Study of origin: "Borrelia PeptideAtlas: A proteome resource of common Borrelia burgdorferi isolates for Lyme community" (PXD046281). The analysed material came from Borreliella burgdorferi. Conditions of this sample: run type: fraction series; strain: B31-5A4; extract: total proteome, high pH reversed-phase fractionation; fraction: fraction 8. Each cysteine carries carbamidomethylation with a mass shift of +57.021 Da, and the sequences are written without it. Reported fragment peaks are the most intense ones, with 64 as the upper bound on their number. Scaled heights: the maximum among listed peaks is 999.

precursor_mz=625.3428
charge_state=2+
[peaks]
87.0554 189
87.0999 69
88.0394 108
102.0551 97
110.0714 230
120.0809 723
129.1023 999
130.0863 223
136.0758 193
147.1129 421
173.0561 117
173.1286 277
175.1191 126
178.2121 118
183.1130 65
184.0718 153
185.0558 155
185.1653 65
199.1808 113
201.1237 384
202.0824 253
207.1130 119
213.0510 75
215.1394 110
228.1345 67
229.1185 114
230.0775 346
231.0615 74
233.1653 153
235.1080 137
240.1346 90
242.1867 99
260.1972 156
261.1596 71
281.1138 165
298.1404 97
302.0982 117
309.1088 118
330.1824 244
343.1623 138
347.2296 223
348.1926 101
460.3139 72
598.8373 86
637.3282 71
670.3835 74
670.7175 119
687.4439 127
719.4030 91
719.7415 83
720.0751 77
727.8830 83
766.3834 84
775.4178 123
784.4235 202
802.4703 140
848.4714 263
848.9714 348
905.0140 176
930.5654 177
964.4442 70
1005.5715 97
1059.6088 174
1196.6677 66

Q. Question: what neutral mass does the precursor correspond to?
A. M = (m/z − 1.00728) × 2 = 1248.671 Da.

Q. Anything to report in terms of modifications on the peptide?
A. Affirmative: oxidation on M7.

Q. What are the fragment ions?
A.
147.1129 y1
260.1972 y2
347.2296 y3
460.3139 y4
202.0824 b2
129.1023 y1-18
130.0863 y1-17
242.1867 y2-18
184.0718 b2-18
185.0558 b2-17
298.1404 b3-17
87.0554 imm. N

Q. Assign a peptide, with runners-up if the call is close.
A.
1) SNLLNTM(ox)LSLK [99%]

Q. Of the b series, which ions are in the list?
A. b2.

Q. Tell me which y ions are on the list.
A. y1, y2, y3 and y4.